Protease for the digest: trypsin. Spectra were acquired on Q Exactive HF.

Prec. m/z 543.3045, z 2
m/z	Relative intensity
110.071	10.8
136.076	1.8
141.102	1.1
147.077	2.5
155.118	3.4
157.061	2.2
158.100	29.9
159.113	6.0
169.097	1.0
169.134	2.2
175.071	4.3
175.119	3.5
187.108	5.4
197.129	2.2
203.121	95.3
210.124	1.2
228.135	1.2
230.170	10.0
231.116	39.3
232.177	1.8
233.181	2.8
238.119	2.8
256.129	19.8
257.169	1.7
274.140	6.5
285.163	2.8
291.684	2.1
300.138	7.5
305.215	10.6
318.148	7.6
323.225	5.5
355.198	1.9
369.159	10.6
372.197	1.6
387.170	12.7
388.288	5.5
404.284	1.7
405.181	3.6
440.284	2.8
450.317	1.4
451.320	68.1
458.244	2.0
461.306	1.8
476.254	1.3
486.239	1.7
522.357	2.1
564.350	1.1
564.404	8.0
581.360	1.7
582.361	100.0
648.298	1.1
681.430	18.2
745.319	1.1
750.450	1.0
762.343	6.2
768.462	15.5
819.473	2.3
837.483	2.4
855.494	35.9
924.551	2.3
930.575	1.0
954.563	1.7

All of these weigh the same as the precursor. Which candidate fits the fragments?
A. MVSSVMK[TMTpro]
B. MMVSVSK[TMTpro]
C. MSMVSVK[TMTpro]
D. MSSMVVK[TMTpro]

A, namely MVSSVMK[TMTpro]. Compare the matched b and y ions: 9 for A, 2 for B, 2 for C and 2 for D.

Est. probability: 99%
Fragment matches: {"internal-SS-CO": 147.077, "internal-SS-H2O": 157.061, "internal-VS-CO": 159.113, "internal-VS-H2O": 169.097, "internal-SS": 175.071, "internal-VS": 187.108, "a2": 203.121, "b2": 231.116, "internal-VSS-H2O": 256.129, "internal-VSS": 274.140, "b3-H2O": 300.138, "tag ion": 305.215, "b3": 318.148, "b4-H2O": 387.170, "b4": 405.181, "y1": 451.320, "b5-H2O": 486.239, "y2-H2O": 564.350, "y2": 582.361, "y3": 681.430, "y4-H2O": 750.450, "y4": 768.462, "y5-H2O": 837.483, "y5": 855.494, "y6": 954.563}